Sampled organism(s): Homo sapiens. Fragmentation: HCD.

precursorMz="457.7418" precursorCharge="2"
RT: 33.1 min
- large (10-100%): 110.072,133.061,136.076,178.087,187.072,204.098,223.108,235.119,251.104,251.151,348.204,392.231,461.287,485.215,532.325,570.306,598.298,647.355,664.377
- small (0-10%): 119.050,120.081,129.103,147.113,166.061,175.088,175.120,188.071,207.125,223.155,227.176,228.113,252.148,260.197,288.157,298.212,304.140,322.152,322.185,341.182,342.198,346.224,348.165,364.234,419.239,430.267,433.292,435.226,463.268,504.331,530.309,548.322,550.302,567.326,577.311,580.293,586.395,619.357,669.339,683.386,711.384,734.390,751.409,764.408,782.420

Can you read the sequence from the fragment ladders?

The precursor at m/z 457.7418 with charge 2+ has a neutral mass of 913.469 Da.

y series | from C-terminus | start H2O + H+ (19.018):
y1 133.061: +114.043 = N
y2 204.098: +71.037 = A
y4 430.267: +226.169 = a mass that would fit L/I + L/I
y5 567.326: +137.059 = H
y6 664.377: +97.051 = P
y7 751.409: +87.032 = S
Interval from the last y ion to the full peptide (MH+): 163.07 = Y

The b series goes from the N-terminus, and its starting value is a proton (1.007):
b2 251.104: +250.097 = maybe S + Y; order not shown
b4 485.215: +234.111 = maybe A + Y, or F + S, or H + P; order not shown
b5 598.298: +113.083 = L/I
b6 711.384: +113.086 = L/I
b7 782.420: +71.036 = A
Difference between MH+ less water and the last b ion: 114.05 = N

Peptide matched to the spectrum: YSPHLLAN, computed mass 913.466 Da. Note that the steps do not separate L from I.

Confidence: very strong, 99%
Ion assignments: 110.072 immonium H, 133.061 y1, 136.076 immonium Y, 187.072 y2-NH3, 204.098 y2, 207.125 int PH-CO, 223.108 a2, 223.155 int HL-CO, 227.176 int LL, 235.119 int PH, 251.104 b2, 251.151 int HL, 298.212 int LLA, 304.140 int SPH-H2O, 322.152 int SPH, 348.204 int PHL, 364.234 int HLL, 430.267 y4, 461.287 int PHLL, 485.215 b4, 532.325 int PHLLA, 550.302 y5-NH3, 567.326 y5, 570.306 a5, 580.293 b5-H2O, 598.298 b5, 647.355 y6-NH3, 664.377 y6, 683.386 a6, 711.384 b6, 734.390 y7-NH3, 751.409 y7, 764.408 b7-H2O, 782.420 b7